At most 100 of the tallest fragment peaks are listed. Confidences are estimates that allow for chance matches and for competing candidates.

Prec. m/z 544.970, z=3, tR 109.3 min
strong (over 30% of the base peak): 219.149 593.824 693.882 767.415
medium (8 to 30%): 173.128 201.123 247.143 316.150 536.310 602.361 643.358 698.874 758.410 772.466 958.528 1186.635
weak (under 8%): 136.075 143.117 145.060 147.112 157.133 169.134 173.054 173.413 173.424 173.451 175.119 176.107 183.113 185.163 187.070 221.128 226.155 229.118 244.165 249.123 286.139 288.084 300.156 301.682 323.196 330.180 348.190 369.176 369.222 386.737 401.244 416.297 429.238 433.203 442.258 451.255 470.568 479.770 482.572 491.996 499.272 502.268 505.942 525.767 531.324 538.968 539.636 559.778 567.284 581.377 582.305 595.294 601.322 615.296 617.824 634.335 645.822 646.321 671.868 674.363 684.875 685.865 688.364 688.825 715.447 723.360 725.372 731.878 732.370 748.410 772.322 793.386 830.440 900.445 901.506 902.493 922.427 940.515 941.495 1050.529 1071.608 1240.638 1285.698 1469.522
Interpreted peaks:
147.11 y1
173.13 int. TV-CO
183.11 int. TV-H2O
187.07 int. GE
201.12 int. TV
219.15 a2
221.13 int. FT-CO
229.12 int. DL
247.14 b2
249.12 int. FT
286.14 int. DLG
300.16 int. LGE
301.68 y5(2+)
316.15 int. TVD
330.18 b3-H2O
348.19 b3
386.74 y7(2+)
416.30 y3
429.24 y12(3+)
451.26 y8(2+)
479.77 y9(2+)
531.32 y4
536.31 y10(2+)
538.97 prec-H2O(3+)
593.82 y11(2+)
602.36 y5
643.36 y12(2+)
684.88 y13-H2O(2+)
693.88 y13(2+)
715.45 y6
758.41 y14-H2O(2+)
767.42 y14(2+)
772.47 y7
900.45 b9-H2O
901.51 y8
940.52 y9-H2O
941.50 y9-NH3
958.53 y9
1071.61 y10
1186.64 y11
1285.70 y12
Call: VFTVDLGEGLADRIK
Assignment confidence: almost certain
Molecular formula: C73H121N19O23
Matched intensity: 77%
Cleavages seen: 13 of 14
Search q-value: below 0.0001
Protein's organism: Enterocloster citroniae
Precursor neutral mass: 1631.888 Da

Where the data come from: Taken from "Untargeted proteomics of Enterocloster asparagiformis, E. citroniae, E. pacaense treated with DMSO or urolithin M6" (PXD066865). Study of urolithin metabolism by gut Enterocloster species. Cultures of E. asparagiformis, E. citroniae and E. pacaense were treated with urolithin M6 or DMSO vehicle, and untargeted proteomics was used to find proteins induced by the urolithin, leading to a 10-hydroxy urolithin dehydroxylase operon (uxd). Protein cleavage by trypsin. MS/MS acquired on Orbitrap Fusion.